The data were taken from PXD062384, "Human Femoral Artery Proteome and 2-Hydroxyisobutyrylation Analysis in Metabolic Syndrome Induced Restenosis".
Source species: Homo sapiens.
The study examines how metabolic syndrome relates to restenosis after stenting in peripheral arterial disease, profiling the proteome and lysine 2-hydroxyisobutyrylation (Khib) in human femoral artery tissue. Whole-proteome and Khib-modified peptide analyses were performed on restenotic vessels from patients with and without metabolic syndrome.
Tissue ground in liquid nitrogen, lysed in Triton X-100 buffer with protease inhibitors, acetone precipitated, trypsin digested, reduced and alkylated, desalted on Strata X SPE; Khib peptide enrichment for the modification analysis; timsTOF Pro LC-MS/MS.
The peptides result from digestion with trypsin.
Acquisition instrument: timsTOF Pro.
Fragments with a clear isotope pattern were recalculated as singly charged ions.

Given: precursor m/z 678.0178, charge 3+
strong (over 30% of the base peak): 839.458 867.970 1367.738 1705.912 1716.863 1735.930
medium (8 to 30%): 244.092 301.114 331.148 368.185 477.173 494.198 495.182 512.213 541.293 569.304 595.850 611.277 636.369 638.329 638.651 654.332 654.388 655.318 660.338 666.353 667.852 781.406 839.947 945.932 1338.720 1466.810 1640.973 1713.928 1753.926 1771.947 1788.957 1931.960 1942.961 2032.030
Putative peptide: not identified
Measured neutral mass: 2031.032 Da